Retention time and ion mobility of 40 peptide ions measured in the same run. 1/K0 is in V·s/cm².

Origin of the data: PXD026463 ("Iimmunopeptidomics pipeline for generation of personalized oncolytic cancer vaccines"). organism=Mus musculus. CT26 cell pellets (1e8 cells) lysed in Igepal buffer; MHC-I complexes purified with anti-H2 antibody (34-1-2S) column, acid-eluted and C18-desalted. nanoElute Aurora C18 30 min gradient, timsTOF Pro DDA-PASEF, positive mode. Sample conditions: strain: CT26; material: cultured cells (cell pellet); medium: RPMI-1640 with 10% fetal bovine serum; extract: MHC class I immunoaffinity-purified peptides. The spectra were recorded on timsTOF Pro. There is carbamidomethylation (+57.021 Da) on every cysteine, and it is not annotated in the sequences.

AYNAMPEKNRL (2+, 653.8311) RT 11.5 min; 1/K0 = 1.024
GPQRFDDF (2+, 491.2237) RT 16.1 min; 1/K0 = 0.840
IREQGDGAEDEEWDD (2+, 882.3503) RT 17.2 min; 1/K0 = 1.076
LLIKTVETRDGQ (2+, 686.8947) RT 15.0 min; 1/K0 = 1.031
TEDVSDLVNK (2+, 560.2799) RT 15.6 min; 1/K0 = 0.905
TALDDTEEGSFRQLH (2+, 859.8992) RT 16.4 min; 1/K0 = 1.118
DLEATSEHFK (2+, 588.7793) RT 13.1 min; 1/K0 = 0.953
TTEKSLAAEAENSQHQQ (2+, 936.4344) RT 10.3 min; 1/K0 = 1.137
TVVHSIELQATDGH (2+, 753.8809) RT 15.0 min; 1/K0 = 1.057
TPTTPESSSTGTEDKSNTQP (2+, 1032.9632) RT 9.9 min; 1/K0 = 1.203
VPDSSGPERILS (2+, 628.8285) RT 16.6 min; 1/K0 = 0.938
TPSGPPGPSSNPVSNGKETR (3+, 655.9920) RT 10.8 min; 1/K0 = 0.901
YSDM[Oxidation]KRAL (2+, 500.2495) RT 8.9 min; 1/K0 = 0.867
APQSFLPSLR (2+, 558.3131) RT 21.2 min; 1/K0 = 0.879
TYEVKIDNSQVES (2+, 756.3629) RT 16.0 min; 1/K0 = 1.040
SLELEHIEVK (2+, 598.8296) RT 16.9 min; 1/K0 = 0.964
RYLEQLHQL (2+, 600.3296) RT 15.5 min; 1/K0 = 0.946
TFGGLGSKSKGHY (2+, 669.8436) RT 9.6 min; 1/K0 = 1.053
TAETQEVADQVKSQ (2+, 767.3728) RT 12.8 min; 1/K0 = 1.041
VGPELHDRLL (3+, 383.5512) RT 16.8 min; 1/K0 = 0.750
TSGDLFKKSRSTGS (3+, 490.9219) RT 8.7 min; 1/K0 = 0.800
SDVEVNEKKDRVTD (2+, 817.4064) RT 9.4 min; 1/K0 = 1.112
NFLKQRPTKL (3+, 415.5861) RT 11.2 min; 1/K0 = 0.789
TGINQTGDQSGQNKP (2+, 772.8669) RT 9.5 min; 1/K0 = 1.048
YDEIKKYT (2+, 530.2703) RT 10.9 min; 1/K0 = 0.890
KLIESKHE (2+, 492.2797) RT 2.7 min; 1/K0 = 0.855
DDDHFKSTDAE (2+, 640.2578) RT 10.2 min; 1/K0 = 0.952
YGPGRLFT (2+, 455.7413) RT 17.1 min; 1/K0 = 0.833
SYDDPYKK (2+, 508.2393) RT 7.8 min; 1/K0 = 0.866
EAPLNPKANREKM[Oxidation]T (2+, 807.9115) RT 3.5 min; 1/K0 = 1.081
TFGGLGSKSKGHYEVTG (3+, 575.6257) RT 11.8 min; 1/K0 = 0.880
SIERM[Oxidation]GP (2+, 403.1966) RT 7.0 min; 1/K0 = 0.768
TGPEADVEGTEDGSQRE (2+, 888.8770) RT 12.1 min; 1/K0 = 1.092
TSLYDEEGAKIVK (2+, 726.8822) RT 14.8 min; 1/K0 = 1.084
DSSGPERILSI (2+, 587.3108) RT 22.7 min; 1/K0 = 0.922
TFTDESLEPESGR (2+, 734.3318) RT 16.5 min; 1/K0 = 1.015
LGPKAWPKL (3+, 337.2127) RT 17.8 min; 1/K0 = 0.754
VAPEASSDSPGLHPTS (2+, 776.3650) RT 13.2 min; 1/K0 = 1.060
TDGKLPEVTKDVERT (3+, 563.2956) RT 13.2 min; 1/K0 = 0.909
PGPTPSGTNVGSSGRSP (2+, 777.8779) RT 10.8 min; 1/K0 = 1.041